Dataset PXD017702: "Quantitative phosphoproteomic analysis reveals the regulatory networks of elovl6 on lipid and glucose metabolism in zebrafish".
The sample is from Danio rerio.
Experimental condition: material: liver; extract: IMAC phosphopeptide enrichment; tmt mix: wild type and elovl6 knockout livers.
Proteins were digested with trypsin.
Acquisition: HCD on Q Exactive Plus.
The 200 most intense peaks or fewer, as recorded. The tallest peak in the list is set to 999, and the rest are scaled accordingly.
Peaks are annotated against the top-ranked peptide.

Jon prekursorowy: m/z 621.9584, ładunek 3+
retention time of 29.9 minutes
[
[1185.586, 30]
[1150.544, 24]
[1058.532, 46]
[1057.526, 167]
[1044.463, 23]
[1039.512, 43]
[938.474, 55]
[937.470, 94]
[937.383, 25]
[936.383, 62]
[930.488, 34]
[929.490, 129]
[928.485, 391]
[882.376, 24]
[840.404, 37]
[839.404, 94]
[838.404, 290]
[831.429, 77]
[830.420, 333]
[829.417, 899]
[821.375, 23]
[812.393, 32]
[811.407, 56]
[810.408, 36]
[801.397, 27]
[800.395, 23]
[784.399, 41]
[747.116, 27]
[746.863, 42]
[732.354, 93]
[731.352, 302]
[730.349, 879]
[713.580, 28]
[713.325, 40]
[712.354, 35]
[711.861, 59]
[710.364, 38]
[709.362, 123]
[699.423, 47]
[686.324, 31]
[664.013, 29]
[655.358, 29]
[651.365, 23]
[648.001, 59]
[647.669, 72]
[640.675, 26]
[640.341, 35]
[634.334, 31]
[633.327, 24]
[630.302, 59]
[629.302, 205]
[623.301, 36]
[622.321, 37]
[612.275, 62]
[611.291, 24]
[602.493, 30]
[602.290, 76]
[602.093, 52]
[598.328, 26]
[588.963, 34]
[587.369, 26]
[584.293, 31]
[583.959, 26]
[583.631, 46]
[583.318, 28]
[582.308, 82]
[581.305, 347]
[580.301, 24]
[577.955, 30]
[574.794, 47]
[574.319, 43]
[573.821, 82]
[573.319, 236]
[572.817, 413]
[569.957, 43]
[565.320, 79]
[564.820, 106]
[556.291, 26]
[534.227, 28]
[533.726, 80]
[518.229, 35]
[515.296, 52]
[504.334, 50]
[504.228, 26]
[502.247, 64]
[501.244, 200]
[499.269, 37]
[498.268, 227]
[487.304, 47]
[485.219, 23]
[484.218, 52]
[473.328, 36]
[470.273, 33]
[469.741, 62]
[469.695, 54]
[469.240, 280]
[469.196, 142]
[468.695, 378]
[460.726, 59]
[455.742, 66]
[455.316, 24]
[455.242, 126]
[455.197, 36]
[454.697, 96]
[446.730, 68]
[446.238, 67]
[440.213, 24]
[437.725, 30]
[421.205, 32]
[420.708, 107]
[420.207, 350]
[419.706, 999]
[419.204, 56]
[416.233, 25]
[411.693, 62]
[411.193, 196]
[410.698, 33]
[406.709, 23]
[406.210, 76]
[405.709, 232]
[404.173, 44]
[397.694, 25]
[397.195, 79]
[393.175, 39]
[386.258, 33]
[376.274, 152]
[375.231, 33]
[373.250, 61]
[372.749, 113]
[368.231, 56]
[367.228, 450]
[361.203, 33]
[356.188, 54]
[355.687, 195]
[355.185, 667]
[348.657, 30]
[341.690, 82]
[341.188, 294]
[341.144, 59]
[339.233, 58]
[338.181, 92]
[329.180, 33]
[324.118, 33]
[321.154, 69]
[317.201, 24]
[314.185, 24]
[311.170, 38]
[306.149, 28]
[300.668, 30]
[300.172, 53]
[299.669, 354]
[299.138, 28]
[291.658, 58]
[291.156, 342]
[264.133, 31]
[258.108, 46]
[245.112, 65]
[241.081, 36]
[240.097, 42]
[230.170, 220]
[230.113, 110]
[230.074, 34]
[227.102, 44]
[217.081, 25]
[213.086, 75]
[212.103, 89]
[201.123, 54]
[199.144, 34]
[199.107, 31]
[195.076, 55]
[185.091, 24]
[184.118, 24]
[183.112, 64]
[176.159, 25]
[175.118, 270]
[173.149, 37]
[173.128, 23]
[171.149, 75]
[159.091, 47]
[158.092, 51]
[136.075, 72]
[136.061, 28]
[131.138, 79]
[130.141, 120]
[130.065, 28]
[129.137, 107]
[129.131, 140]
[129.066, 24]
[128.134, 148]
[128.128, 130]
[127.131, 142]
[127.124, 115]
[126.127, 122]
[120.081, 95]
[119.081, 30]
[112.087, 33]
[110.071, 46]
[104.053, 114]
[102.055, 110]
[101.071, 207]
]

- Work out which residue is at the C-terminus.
  Arginine (R)

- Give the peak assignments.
  immonium Q 101.071 | immonium E 102.055 | immonium M 104.053 | immonium H 110.071 | immonium R-17 112.087 | reporter 126.127 | reporter 127.124 | reporter 127.131 | reporter 128.128 | reporter 128.134 | reporter 129.131 | reporter 129.137 | reporter 130.141 | reporter 131.138 | immonium Y 136.075 | y1-17 158.092 | internal VV-28 171.149 | internal VT-28 173.128 | y1 175.118 | internal VT-18 183.112 | internal VV 199.144 | internal VT 201.123 | internal TQ-18 212.103 | internal TQ 230.113 | cleaved tag 230.170 | internal QE-18 240.097 | internal QE 258.108 | b3-98^2+ 291.156 | b3-98^2+ 13C 291.658 | internal VTQ-18 311.170 | y2-17 321.154 | internal VTQ 329.180 | y2 338.181 | a1 339.233 | b4-98^2+ 355.185 | b4-98^2+ 13C 355.687 | b4-98^2+ 13C2 356.188 | b1 367.228 | b1 13C 368.231 | internal TQY 393.175 | b4^2+ 404.173 | b5-98^2+ 419.706 | b5-98^2+ 13C 420.207 | b5-98^2+ 13C2 420.708 | b5^2+ 468.695 | b5^2+ 13C 469.196 | b6-98^2+ 469.240 | b5^2+ 13C2 469.695 | b6-98^2+ 13C 469.741 | a2 470.273 | y3-17 484.218 | y3-17 13C 485.219 | b2 498.268 | b2 13C 499.269 | y3 501.244 | y3 13C 502.247 | b6^2+ 518.229 | b3-98 581.305 | b3-98 13C 582.308 | y9-18^2+ 584.293 | y4-18 611.291 | y4-17 612.275 | y4 629.302 | y4 13C 630.302 | b9-98^2+ 633.327 | b4-98 709.362 | b4-98 13C 710.364 | y5-17 713.325 | y5 730.349 | y5 13C 731.352 | y5 13C2 732.354 | y6-18 811.407 | y6-17 812.393 | y6 829.417 | y6 13C 830.420 | y6 13C2 831.429 | b5-98 838.404 | b5-98 13C 839.404 | b5-98 13C2 840.404 | y7 928.485 | y7 13C 929.490 | y7 13C2 930.488 | b5 936.383 | b5 13C 937.383 | b6-98 937.470 | b6-98 13C 938.474 | y8-18 1039.512 | y8 1057.526 | y8 13C 1058.532 | y9 1185.586

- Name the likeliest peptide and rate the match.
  {"(tmt)-HMT(ph)QEVVTQYYR": 0.99}

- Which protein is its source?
  Mitogen-activated protein kinase (nlk2, E7F1L8), residues 302 to 313 (shared; other genes: 1).

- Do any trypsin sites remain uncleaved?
  Zero missed sites.

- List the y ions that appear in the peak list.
  y1, y2, y3, y4, y5, y6, y7, y8 and y9.

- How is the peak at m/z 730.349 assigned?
  m/z 730.349, ion y5, the last 5 residues (TQYYR), charge 1+.